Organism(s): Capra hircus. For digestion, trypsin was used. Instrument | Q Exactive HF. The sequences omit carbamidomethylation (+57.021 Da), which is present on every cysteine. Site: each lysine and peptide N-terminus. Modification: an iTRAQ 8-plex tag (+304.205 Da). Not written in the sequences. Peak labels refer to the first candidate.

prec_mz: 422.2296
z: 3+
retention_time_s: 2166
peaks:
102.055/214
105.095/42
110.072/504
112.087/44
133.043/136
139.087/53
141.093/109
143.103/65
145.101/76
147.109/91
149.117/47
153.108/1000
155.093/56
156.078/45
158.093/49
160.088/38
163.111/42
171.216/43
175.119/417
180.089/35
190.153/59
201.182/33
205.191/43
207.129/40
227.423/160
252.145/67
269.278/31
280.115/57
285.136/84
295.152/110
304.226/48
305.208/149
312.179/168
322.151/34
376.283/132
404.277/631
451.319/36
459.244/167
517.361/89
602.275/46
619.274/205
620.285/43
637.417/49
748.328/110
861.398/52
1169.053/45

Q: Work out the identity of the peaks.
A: b1 404.277, H immonium 110.072, y1 175.119, E immonium 102.055, y4 619.274, y2 312.179, y3 459.244, intact tag 305.208, C(cam) immonium 133.043, a1 376.283, y2-NH3 295.152, y5 748.328, b2 517.361, y6 861.398, y1-NH3 158.093, R-NH3 immonium 112.087

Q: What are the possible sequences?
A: VLECFHR (0.99)

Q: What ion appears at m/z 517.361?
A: At m/z 517.361 the ion is b2, which denotes the first 2 residues (VL), charge 1+.

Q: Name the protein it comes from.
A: non-specific serine/threonine protein kinase (MAPKAPK3, A0A8C2SHN2), residues 60 to 66.

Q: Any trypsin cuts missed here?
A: None present.

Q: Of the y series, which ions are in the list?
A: y1, y2, y3, y4, y5 and y6.